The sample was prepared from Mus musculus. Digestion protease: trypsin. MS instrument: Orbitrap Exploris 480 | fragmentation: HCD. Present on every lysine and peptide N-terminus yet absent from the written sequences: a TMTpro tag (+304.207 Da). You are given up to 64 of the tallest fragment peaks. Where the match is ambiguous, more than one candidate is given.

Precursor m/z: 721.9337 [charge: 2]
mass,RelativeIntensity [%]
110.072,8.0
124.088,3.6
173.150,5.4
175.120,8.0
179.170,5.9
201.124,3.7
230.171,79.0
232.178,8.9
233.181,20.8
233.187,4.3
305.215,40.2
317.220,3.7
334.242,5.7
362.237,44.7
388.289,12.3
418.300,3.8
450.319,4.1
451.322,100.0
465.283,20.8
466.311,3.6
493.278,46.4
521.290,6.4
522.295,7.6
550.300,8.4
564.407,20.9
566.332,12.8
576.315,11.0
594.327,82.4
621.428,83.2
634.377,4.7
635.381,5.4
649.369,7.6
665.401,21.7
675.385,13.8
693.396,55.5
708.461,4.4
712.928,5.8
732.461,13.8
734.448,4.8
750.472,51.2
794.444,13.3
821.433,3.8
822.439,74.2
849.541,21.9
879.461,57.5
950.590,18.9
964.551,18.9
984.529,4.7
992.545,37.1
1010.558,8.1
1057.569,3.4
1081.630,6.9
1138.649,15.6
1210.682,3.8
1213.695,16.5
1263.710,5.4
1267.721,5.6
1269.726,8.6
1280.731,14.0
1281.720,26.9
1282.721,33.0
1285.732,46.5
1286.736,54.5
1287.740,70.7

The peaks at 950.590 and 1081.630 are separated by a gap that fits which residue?
The step is 131.040; methionine (M) has residue mass 131.040 and matches it.

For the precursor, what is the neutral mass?
By the relation M = (m/z − 1.00728) × 2, M is 1441.853 Da.

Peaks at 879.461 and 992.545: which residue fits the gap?
The gap amounts to 113.084; the matching residue is leucine or isoleucine (L/I) at residue mass 113.084.

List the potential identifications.
GMTVEGLK (secure)

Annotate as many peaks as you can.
{"451.322": "y1 +K", "564.407": "y2 +L", "621.428": "y3 +G", "750.472": "y4 +E", "849.541": "y5 +V", "950.590": "y6 +T", "1081.630": "y7 +M", "362.237": "b1 +G", "493.278": "b2 +M", "594.327": "b3 +T", "693.396": "b4 +V", "822.439": "b5 +E", "879.461": "b6 +G", "992.545": "b7 +L", "732.461": "y4-H2O", "576.315": "b3-H2O", "675.385": "b4-H2O", "334.242": "a1", "465.283": "a2", "566.332": "a3", "665.401": "a4", "794.444": "a5", "964.551": "a7", "712.928": "p-H2O++", "201.124": "internal TV", "305.215": "cleaved tag"}

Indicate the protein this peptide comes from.
Bifunctional glutamate/proline--tRNA ligase (Eprs1, Q8CGC7), residues 465 to 472.

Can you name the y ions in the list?
y1, y2, y3, y4, y5, y6 and y7.